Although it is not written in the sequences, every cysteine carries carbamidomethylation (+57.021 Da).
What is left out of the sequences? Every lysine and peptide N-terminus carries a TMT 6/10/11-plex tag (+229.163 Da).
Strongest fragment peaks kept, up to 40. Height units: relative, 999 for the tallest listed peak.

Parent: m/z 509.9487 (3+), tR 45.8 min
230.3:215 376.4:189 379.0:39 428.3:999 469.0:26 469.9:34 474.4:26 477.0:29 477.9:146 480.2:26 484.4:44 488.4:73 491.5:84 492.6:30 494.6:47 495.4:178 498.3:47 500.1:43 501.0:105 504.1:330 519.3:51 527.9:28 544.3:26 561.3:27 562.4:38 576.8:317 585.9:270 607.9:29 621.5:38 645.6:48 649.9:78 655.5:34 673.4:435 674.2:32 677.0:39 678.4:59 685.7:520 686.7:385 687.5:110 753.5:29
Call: unidentified
Neutral mass: 1526.824 Da

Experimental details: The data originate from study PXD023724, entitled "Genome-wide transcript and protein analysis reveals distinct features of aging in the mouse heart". The sample comes from Mus musculus. Enzymatic digestion was performed using trypsin. The peptide ions were fragmented by CID; the mass spectrometer was Orbitrap Fusion. The fragment scans are low resolution (about ±0.5 m/z).